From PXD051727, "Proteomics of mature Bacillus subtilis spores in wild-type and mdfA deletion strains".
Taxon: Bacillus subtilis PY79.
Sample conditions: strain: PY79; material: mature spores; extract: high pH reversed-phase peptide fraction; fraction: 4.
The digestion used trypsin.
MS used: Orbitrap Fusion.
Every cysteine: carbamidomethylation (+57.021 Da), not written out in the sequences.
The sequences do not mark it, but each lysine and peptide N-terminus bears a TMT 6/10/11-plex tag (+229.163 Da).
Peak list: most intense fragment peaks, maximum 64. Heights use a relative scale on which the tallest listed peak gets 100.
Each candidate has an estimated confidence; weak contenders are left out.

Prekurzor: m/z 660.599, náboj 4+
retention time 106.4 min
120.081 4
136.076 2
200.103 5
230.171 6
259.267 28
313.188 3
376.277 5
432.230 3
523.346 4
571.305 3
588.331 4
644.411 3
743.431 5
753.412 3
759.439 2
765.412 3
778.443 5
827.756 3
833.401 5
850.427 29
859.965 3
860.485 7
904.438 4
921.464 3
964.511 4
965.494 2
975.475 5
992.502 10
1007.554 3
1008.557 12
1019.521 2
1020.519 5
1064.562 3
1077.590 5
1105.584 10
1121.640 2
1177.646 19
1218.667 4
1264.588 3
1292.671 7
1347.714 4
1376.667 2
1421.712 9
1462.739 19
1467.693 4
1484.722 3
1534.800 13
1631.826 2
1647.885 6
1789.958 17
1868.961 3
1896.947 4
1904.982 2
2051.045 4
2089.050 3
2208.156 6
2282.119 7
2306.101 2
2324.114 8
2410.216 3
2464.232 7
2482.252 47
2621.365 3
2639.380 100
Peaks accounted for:
y1 376.277
y2 523.346
y4 743.431
y6 965.494
y7 1064.562
y8 1177.646
y9 1292.671
y10 1421.712
y11 1534.800
y12 1647.885
y13²⁺ 859.965
y14 1789.958
y15 1904.982
y17 2208.156
b2 432.230
b3 588.331
b5 850.427
b6 921.464
b7 992.502
b8 1105.584
b9 1218.667
b10 1347.714
b11 1462.739
b15 1896.947
b3-NH3 571.305
b5-NH3 833.401
b6-NH3 904.438
b7-NH3 975.475
a7 964.511
a8 1077.590
a15 1868.961
parent 2639.380
imm(F) 120.081
imm(Y) 136.076
intact tag 230.171
Ranking:
  SDRFDAAIIEDIVAEGYFK + a sodium ion in place of a proton (+21.982 Da) (site open) (confidence 0.90)
From protein: Arginine-binding extracellular protein ArtP (artP, P54535)
Protein positions: 178-196